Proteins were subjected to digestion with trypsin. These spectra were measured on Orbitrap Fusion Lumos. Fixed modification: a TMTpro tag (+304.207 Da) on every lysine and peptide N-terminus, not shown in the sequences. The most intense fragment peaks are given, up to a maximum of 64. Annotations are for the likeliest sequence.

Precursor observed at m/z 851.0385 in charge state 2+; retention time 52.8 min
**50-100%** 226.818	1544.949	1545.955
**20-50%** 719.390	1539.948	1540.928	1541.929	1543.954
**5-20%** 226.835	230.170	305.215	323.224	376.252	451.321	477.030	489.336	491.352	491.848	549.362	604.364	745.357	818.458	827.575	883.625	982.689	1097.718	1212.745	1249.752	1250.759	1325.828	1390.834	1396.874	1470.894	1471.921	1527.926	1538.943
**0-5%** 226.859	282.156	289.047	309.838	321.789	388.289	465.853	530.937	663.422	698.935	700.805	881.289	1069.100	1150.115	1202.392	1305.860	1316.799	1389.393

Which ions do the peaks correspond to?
{"y1 +K": 451.321, "y2 +K": 883.625, "y3 +V": 982.689, "y4 +D": 1097.718, "y4²⁺": 549.362, "y5 +D": 1212.745, "y6 +L": 1325.828, "y6²⁺": 663.422, "b1 +A": 376.252, "b2 +L": 489.336, "b3 +D": 604.364, "b4 +D": 719.390, "b5 +V": 818.458, "b6 +K": 1250.759, "intact tag": 305.215}

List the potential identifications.
ALDDVKK
Certainty: 99%

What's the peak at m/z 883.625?
m/z 883.625 represents y2, namely the last 2 residues (KK), charge 1+.

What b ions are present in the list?
b1, b2, b3, b4, b5 and b6.

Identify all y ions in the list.
y1, y2, y3, y4, y5 and y6.